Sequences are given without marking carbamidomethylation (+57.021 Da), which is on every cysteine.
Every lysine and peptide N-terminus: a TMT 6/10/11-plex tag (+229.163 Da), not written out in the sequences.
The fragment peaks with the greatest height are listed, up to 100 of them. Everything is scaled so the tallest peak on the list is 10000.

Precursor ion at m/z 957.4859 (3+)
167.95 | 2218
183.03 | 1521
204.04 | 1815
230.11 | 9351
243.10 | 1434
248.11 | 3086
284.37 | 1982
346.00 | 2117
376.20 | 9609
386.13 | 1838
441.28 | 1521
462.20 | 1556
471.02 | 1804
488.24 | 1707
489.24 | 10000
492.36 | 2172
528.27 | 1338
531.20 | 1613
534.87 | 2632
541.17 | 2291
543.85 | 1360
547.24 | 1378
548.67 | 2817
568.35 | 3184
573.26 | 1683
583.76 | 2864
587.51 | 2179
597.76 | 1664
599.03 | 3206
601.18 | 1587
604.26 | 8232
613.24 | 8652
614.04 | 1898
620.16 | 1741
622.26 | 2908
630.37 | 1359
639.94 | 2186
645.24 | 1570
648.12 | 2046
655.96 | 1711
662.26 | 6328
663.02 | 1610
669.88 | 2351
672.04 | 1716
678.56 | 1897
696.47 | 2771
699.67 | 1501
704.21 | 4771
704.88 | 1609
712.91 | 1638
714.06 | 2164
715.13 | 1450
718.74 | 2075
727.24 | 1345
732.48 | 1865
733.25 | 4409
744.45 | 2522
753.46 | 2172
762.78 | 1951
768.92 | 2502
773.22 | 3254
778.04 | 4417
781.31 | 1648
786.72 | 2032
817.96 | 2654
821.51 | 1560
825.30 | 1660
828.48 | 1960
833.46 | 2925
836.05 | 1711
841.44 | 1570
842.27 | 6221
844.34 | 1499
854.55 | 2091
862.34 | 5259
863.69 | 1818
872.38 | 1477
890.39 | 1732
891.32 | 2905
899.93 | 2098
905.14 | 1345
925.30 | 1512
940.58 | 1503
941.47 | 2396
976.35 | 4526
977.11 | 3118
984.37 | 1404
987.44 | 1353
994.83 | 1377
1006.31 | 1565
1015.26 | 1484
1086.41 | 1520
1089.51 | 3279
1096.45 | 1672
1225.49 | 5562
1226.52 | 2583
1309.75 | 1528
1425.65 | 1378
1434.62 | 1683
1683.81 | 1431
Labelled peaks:
- y2, 489.24
- y1, 376.20
- b9-98(2+), 613.24
- y3, 604.26
- b9(2+), 662.26
- b13-98(2+), 842.27
- b9-98, 1225.49
- y5, 862.34
- y6, 976.35
- b12-98(2+), 778.04
- y4, 733.25
- y7, 1089.51
- b3-98, 568.35
- b13(2+), 891.32
- b8-98(2+), 548.67
- b12-18(2+), 817.96
- b9-98 iso1, 1226.52
- b10-98(2+), 669.88
- b7(2+), 541.17
- b7-98(2+), 492.36
- b11-18(2+), 753.46
- b10(2+), 718.74
- b11(2+), 762.78
- b1, 386.13
- y10, 1434.62
- b8-98, 1096.45
- b8(2+), 597.76
- b5-98, 825.30
- b5(2+), 462.20
- y5-18, 844.34
- b11-98, 1425.65
Proposed sequence: RLS[Phospho]QETGLEISEEINEEDLK
Confidence: 0.95
Alternatives: RLSQET[Phospho]GLEISEEINEEDLK - 0.05
The doubt is over which residue is modified.
Matched intensity: 45%; Protein match: Cystic fibrosis transmembrane conductance regulator (CFTR, P13569); Location: 811-830; Organism: Homo sapiens; Precursor neutral mass: 2869.436 Da; Stretches of unproven order: L2-E5, T6-G7

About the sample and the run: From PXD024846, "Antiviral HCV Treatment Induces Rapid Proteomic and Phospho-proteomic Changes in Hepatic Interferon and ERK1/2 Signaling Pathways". Source species: Homo sapiens. Conditions of this sample: material: liver biopsy; clinical group: chronic hepatitis C virus infection; treatment: before and after direct-acting antiviral therapy mixed in TMT plex. MS instrument: Orbitrap Fusion. Low-resolution MS/MS; allow 0.5 m/z on fragment masses.